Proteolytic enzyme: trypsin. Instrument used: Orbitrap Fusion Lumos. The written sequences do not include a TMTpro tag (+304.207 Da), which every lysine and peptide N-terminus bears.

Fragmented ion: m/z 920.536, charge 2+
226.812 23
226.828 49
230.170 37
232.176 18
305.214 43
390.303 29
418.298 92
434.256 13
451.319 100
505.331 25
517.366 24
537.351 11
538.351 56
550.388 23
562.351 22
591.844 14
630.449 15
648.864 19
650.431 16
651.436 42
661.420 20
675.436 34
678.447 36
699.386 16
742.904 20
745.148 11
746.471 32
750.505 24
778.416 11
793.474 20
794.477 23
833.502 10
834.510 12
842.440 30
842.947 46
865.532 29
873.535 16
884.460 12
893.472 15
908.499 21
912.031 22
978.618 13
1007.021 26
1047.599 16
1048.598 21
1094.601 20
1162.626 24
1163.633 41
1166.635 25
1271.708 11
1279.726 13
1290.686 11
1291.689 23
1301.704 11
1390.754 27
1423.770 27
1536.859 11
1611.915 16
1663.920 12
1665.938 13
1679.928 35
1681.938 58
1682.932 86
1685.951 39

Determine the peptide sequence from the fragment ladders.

Taking the precursor at m/z 920.536 with its charge of 2+, we get a neutral mass of 1839.057 Da.

The y series goes from the C-terminus, and its starting value is water plus a proton (19.018):
y1 451.319: +432.301 = K(+304.21)
y2 550.388: +99.069 = V
y3 678.447: +128.059 = Q
y4 793.474: +115.027 = D
y5 908.499: +115.025 = D
y7 1094.601: +186.102 = tentatively S + V, order unknown
Subtracting the last y ion from MH+: 745.46 = a gap that this step does not resolve

b series from the N-terminal end, starting value H+ (1.007):
b1 418.298: +417.291 = L/I with the terminal +304.21
b2 505.331: +87.033 = S
b3 562.351: +57.020 = G
b4 675.436: +113.085 = L/I
b5 746.471: +71.035 = A
b6 833.502: +87.031 = S
b8 1047.599: +214.097 = tentatively D + V, order unknown
b9 1162.626: +115.027 = D
b10 1290.686: +128.060 = Q
From the last b ion to the whole peptide (MH+ - H2O): 531.37 = tentatively K(+304.21) + V, order unknown

From b 833.502, y 908.499 and the neutral mass: 99.07 = V

Peptide matched to the spectrum: ISGIASVDDQVK, computed mass 1839.060 Da. These steps cannot tell L from I.

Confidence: high
Identified fragments:
ion	m/z
y1	451.319
b1	418.298
cleaved tag	305.214
y3	678.447
b4	675.436
b5	746.471
a1	390.303
b2	505.331
b9	1162.626
y2	550.388
b3	562.351
precursor-NH3++	912.031
y5	908.499
y4	793.474
y3-NH3	661.420
y7	1094.601
b8	1047.599
b10	1290.686
b6	833.502